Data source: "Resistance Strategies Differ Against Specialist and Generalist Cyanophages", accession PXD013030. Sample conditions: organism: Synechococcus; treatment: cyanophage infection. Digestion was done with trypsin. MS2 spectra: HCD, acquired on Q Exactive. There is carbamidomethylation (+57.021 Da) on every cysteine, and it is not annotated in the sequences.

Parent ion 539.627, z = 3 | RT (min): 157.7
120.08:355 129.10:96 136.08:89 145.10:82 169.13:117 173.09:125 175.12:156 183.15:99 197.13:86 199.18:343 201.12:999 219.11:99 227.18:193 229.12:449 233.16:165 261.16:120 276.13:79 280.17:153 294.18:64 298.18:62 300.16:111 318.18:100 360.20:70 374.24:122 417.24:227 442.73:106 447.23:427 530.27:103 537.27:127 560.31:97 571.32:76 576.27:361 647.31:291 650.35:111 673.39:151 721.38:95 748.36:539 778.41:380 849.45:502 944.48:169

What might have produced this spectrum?
IIFLGEPVTAESANR - confident, 99%

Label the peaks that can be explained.
imm(F) 120.08 | int(TA-CO) 145.10 | int(PV-CO) 169.13 | int(TA) 173.09 | y1+ 175.12 | int(PV) 197.13 | a2+ 199.18 | int(VT) 201.12 | b2+ 227.18 | int(IF-CO) 233.16 | int(IF) 261.16 | int(PVT-H2O) 280.17 | int(PVT) 298.18 | int(LGE) 300.16 | int(FLG) 318.18 | y3+ 360.20 | b3+ 374.24 | y4+ 447.23 | y10++ 537.27 | y5+ 576.27 | y6+ 647.31 | b6+ 673.39 | y7+ 748.36 | y9+ 944.48

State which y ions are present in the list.
y1, y3, y4, y5, y6, y7, y9 and y10.

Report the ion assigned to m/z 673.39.
The peak at m/z 673.39 comes from b6+, that is, the first 6 residues (IIFLGE), charge 1+.